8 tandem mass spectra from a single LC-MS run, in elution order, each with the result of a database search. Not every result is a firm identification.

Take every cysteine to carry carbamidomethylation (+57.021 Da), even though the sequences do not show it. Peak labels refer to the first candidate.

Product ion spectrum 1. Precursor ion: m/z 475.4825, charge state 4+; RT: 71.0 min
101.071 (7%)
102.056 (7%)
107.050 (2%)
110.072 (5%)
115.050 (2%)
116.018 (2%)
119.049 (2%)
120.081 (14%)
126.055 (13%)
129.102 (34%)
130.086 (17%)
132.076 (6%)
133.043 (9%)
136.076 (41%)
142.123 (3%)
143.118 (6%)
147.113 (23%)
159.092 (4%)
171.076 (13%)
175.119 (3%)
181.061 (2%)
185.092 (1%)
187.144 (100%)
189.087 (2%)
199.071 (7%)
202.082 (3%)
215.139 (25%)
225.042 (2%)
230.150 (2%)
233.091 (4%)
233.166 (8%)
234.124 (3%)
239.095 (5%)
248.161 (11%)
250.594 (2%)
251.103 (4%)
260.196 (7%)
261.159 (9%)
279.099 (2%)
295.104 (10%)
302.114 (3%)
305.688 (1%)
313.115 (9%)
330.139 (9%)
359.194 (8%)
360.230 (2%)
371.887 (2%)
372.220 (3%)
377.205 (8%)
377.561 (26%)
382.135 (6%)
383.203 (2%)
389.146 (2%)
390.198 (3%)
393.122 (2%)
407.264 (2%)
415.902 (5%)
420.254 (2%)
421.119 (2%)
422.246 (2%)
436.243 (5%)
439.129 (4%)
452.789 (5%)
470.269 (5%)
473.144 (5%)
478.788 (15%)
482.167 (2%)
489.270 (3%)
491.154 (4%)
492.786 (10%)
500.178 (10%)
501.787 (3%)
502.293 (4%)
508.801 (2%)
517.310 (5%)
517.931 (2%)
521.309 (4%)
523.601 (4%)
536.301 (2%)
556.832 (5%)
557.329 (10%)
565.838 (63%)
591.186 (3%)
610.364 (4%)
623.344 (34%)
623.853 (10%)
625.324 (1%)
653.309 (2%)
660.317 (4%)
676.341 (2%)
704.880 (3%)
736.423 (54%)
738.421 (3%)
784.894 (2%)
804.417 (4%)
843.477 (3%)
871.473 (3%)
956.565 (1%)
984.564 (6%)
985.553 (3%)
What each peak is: 102.06 (a1+) | 120.08 (Imm-F) | 129.10 (y1-H2O+) | 130.09 (y1-NH3+) | 133.04 (Imm-C(cam)) | 136.08 (Imm-Y) | 147.11 (y1+) | 189.09 (a2+) | 199.07 (b2-H2O+) | 260.20 (y2+) | 261.16 (y4++) | 313.12 (b3-H2O+) | 377.56 (y9+++) | 383.20 (int. PER) | 407.26 (y3+) | 415.90 (y10+++) | 439.13 (int. CYD) | 452.79 (y7++) | 473.14 (b4-H2O+) | 491.15 (b4+) | 508.80 (y8-NH3++) | 517.31 (y8++) | 521.31 (y4+) | 523.60 (y12+++) | 556.83 (y9-H2O++) | 557.33 (y9-NH3++) | 565.84 (y9++) | 610.36 (int. PERVK) | 623.34 (y10++) | 704.88 (y11++) | 784.89 (y12++)
Best candidate: ESNCYDPERVKNFLK, high
Residues whose order the peaks leave open: E1-N3, R9-K11

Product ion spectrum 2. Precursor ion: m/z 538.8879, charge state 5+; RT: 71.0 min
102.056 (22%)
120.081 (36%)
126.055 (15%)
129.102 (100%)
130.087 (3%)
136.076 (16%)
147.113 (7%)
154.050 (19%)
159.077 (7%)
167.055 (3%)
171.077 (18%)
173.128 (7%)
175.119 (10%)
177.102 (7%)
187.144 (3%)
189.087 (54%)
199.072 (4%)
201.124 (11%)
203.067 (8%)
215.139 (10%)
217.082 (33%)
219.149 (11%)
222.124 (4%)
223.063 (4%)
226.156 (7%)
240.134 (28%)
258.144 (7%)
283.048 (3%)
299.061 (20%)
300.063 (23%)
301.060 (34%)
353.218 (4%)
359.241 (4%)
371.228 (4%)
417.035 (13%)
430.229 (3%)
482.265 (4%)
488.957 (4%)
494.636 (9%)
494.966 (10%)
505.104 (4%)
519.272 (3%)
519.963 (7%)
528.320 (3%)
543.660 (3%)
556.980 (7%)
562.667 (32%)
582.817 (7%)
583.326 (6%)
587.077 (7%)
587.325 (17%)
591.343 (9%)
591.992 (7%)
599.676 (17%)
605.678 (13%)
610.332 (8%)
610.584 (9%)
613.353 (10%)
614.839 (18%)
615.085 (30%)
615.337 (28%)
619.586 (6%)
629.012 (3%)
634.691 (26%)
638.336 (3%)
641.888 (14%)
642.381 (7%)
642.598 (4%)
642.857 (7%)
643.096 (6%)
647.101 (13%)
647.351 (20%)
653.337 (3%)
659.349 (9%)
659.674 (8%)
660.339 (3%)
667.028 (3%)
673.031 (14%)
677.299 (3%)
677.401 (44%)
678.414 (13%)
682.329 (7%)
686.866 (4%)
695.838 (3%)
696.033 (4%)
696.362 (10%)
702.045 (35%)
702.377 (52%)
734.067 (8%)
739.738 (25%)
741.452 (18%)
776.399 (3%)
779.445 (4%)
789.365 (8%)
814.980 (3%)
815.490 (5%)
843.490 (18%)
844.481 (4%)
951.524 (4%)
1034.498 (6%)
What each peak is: 102.06 (Imm-E) | 120.08 (Imm-F) | 129.10 (y1-H2O+) | 130.09 (y1-NH3+) | 147.11 (y1+) | 189.09 (a2+) | 199.07 (b2-H2O+) | 217.08 (b2+) | 258.14 (y2-H2O+) | 353.22 (int. EKI-H2O) | 371.23 (int. EKI) | 430.23 (y4+) | 494.64 (y13+++) | 494.97 (y13+++ M+1) | 528.32 (y9++) | 543.66 (y14+++) | 562.67 (y15+++) | 605.68 (y16+++) | 634.69 (y17+++) | 641.89 (y11++) | 673.03 (y18+++) | 677.40 (y12++) | 695.84 (b13-H2O++) | 702.05 (y19+++) | 702.38 (b19+++) | 739.74 (y20+++) | 741.45 (y13++) | 789.37 (b7+) | 814.98 (y14++) | 843.49 (y15++) | 951.52 (y17++)
Best candidate: SEEKISDSEGFKANLSLLRRPGEK, high
Residues whose order the peaks leave open: S1-E2, E3-K4, N14-L15, S16-R19, P21-E23

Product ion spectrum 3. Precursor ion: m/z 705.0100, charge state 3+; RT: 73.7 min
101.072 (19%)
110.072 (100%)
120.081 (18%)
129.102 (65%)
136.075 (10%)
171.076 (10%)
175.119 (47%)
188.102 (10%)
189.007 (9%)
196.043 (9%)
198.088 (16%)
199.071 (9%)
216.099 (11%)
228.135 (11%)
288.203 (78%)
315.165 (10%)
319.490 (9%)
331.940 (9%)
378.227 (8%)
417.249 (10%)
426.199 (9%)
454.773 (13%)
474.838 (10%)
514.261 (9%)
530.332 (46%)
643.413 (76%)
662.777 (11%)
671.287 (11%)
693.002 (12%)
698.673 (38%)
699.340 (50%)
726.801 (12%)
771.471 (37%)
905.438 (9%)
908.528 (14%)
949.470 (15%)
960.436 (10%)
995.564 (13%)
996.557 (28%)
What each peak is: 101.07 (a1+) | 110.07 (Imm-H) | 120.08 (Imm-F) | 175.12 (y1+) | 188.10 (a2+) | 198.09 (b2-H2O+) | 199.07 (b2-NH3+) | 216.10 (b2+) | 288.20 (y2+) | 315.17 (b3+) | 417.25 (y3+) | 426.20 (b4-H2O+) | 454.77 (y7++) | 530.33 (y4+) | 643.41 (y5+) | 662.78 (b11-H2O++) | 699.34 (precursor-NH3+++) | 726.80 (b12-H2O++) | 771.47 (y6+) | 908.53 (y7+) | 949.47 (y15++) | 995.56 (y8+)
Best candidate: QSVQ[+0.9840]EHCTFSHQLLELR, fairly high
Residues whose order the peaks leave open: Q1-S2, Q4-F9

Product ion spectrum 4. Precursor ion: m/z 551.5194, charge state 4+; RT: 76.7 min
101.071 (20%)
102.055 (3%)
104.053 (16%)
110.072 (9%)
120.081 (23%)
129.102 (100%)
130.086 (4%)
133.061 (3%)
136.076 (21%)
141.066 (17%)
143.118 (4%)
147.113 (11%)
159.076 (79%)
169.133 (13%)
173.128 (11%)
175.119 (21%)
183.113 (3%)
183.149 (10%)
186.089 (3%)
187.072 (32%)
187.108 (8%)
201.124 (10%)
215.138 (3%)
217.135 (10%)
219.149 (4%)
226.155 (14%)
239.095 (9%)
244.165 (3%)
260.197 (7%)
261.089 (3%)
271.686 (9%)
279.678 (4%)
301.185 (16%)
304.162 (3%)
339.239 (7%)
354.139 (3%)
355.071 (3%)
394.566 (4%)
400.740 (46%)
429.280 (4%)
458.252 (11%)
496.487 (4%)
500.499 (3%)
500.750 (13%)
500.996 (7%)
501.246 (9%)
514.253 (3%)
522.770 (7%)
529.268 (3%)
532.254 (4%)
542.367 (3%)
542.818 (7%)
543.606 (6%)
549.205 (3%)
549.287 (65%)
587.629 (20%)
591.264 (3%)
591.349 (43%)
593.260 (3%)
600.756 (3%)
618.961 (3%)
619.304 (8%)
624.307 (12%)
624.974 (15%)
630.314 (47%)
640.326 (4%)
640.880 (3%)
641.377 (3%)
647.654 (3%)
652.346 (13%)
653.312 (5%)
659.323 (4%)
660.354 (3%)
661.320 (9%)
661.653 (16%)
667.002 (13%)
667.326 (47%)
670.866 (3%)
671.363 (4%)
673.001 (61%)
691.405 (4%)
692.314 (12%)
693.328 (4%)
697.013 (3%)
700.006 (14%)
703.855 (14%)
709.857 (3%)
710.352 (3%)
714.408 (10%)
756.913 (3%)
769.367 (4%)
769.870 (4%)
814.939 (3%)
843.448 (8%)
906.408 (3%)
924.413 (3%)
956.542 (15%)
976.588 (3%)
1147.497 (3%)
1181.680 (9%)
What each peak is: 101.07 (Imm-Q) | 102.06 (Imm-E) | 104.05 (Imm-M) | 159.08 (a2+) | 175.12 (y1+) | 187.07 (b2+) | 279.68 (y4++) | 400.74 (y6++) | 458.25 (y7++) | 522.77 (y8++) | 549.29 (y13+++) | 587.63 (y14+++) | 630.31 (y15+++) | 652.35 (y10++) | 673.00 (y16+++) | 709.86 (y11++) | 710.35 (y11++ M+1)
Best candidate: DAQQDARDKMEDIERQVR, high
Residues whose order the peaks leave open: D1-A2, A6-R7, K9-M10, I13-E14, R15-V17
Apparently also in the isolation window: VKGEYDMTVPKLEGDLKGPK/4 at m/z 551.80, with 147.11 (y1+) | 244.17 (y2+) | 301.19 (y3+) | 429.28 (y4+) | 542.37 (y5+) | 924.41 (b8+) | 956.54 (y9+)

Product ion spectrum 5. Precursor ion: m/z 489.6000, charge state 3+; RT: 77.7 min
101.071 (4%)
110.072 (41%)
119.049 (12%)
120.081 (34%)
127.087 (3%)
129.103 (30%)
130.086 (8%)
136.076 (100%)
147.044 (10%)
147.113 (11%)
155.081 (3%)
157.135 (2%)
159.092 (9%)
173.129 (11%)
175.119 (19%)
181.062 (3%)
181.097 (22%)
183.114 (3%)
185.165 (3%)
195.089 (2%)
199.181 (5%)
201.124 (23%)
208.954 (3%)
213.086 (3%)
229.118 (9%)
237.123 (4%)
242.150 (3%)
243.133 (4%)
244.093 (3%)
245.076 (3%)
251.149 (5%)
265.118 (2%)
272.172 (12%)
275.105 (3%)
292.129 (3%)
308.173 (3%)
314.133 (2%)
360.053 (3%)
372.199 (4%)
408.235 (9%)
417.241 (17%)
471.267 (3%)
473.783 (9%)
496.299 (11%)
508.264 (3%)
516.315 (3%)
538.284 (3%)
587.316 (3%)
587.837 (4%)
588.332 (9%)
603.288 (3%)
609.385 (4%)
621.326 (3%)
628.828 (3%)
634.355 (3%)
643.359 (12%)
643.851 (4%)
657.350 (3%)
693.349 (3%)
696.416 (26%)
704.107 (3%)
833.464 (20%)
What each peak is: 101.07 (Imm-Q) | 110.07 (Imm-H) | 136.08 (Imm-Y) | 173.13 (int. SI-CO) | 175.12 (y1+) | 183.11 (int. SI-H2O) | 201.12 (int. SI) | 229.12 (int. DI) | 244.09 (int. QD) | 251.15 (int. IH) | 275.11 (b2-NH3+) | 292.13 (b2+) | 408.24 (y7-H2O++) | 417.24 (y7++) | 473.78 (y8++) | 496.30 (y4+) | 587.84 (y10++) | 609.39 (y5+) | 643.36 (y11-NH3++) | 696.42 (y6+)
Best candidate: YQDIIHSIHLAR via the M+1 peak, fairly high
Residues whose order the peaks leave open: Y1-Q2, D3-I4, H9-A11

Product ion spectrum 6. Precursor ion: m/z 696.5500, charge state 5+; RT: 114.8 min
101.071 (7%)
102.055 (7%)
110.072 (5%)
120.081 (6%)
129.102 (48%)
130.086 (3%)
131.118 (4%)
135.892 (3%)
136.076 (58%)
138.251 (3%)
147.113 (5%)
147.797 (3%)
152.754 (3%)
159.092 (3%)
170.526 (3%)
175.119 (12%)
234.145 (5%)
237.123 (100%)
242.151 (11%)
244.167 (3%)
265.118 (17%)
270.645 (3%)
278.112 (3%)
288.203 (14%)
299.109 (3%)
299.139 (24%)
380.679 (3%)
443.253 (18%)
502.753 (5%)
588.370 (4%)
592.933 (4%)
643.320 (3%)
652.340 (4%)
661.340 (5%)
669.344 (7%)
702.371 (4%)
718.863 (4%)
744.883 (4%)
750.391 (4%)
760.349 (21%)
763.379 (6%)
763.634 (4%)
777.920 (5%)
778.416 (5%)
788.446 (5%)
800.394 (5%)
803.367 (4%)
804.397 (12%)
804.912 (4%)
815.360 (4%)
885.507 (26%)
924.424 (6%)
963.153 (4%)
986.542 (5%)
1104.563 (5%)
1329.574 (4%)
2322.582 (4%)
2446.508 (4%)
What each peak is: 101.07 (Imm-Q) | 102.06 (Imm-E) | 129.10 (y1-H2O+) | 130.09 (y1-NH3+) | 136.08 (Imm-Y) | 147.11 (y1+) | 159.09 (Imm-W) | 234.15 (y2+) | 237.12 (a2+) | 242.15 (int. QL) | 265.12 (b2+) | 278.11 (int. YN) | 443.25 (y8++) | 588.37 (y5+) | 777.92 (y14++) | 778.42 (y14++ M+1) | 788.45 (y7+) | 885.51 (y8+) | 963.15 (y25+++) | 986.54 (y9+)
Best candidate: TYYYNTETKQSTWEKPDDLKTPAEQLLSK via the M+1 peak, fairly high
Residues whose order the peaks leave open: T1-Y2, N5-K15, P16-K20, A23-E24, Q25-L27

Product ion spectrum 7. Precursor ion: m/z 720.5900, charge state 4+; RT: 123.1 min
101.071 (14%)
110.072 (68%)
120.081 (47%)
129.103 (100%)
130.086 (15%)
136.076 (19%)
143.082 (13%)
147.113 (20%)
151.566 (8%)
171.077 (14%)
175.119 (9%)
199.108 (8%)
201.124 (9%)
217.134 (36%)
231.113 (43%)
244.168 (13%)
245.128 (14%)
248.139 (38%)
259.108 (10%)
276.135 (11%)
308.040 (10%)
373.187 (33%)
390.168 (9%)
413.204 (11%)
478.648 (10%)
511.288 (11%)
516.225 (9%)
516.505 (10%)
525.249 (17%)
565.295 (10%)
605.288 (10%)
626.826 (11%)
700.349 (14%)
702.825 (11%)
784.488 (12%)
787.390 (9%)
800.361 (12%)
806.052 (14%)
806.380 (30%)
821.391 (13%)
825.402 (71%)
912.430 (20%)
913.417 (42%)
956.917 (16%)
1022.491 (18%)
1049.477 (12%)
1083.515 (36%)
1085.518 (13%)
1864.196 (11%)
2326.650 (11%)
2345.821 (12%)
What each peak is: 101.07 (a1+) | 110.07 (Imm-H) | 120.08 (Imm-F) | 129.10 (y1-H2O+) | 130.09 (y1-NH3+) | 136.08 (Imm-Y) | 147.11 (y1+) | 199.11 (int. TP) | 217.13 (int. PF-CO) | 245.13 (int. PF) | 248.14 (a2+) | 259.11 (b2-NH3+) | 276.14 (b2+) | 373.19 (int. PFQ) | 390.17 (int. PYE) | 413.20 (y7++) | 525.25 (y9++) | 800.36 (b13-H2O++) | 806.05 (y20+++) | 806.38 (y20+++ M+1) | 821.39 (y14++) | 825.40 (y7+) | 912.43 (y8+) | 956.92 (y16-H2O++) | 1022.49 (y17++) | 1049.48 (y9+)
Best candidate: QFSTPFQLQ[+0.9840]CHLENVHSPYESTTK, low / QFSTPFQLQCHLENVHSPYESTTK via the M+1 peak, very low / QFSTPFQLQCHLEN[+0.9840]VHSPYESTTK, very low / QFSTPFQ[+0.9840]LQCHLENVHSPYESTTK, very low

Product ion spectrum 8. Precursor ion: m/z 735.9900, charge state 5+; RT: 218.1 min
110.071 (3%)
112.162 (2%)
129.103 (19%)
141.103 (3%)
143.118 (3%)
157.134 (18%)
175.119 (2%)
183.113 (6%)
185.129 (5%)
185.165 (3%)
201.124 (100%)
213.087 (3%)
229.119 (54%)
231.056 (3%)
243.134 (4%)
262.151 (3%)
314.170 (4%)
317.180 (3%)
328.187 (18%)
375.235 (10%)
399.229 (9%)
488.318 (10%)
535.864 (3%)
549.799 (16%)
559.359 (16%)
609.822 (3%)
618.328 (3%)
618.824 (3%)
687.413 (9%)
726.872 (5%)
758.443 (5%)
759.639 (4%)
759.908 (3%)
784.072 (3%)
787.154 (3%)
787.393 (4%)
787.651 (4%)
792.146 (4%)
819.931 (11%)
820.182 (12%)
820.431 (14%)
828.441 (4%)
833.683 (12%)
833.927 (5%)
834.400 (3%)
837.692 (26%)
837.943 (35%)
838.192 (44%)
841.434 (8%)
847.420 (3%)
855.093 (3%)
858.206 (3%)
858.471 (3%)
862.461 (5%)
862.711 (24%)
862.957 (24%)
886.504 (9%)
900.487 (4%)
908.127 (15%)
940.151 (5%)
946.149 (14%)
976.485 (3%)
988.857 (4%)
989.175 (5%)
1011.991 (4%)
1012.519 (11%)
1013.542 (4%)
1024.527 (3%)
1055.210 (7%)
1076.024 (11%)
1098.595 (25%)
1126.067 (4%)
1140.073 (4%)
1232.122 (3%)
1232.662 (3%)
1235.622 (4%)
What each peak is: 110.07 (Imm-H) | 157.13 (int. AI-CO) | 175.12 (y1+) | 185.13 (int. AI) | 201.12 (a2+) | 213.09 (int. PD) | 229.12 (b2+) | 243.13 (int. IE) | 262.15 (y2+) | 314.17 (int. AIE) | 328.19 (b3+) | 375.24 (y3+) | 399.23 (b4+) | 488.32 (y4+) | 549.80 (y10++) | 559.36 (y5+) | 609.82 (y11-NH3++) | 618.33 (y11++) | 618.82 (y11++ M+1) | 687.41 (y6+) | 758.44 (y7+) | 847.42 (y15++) | 886.50 (y8+) | 908.13 (y24+++) | 1055.21 (y28+++) | 1076.02 (y19++) | 1098.60 (y10+) | 1140.07 (y20++)
Best candidate: DLVAIEAKLSDLQKEAEKLESEHPDQAQAILSR via the M+1 peak, fairly high
Residues whose order the peaks leave open: D1-L2, E6-L9, S10-Q13, E15-K18, L19-E22, P24-D25

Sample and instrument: Organism of origin: Homo sapiens. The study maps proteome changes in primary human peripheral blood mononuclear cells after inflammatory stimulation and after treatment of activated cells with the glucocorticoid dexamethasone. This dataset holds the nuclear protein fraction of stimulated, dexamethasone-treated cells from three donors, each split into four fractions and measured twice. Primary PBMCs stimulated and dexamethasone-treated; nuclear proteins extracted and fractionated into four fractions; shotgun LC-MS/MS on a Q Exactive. Experimental condition: material: peripheral blood mononuclear cells; treatment: inflammatory stimulation plus dexamethasone; extract: nuclear proteins; method: Q Exactive LC-MS/MS. The digestion used trypsin. Fragmentation was done with HCD.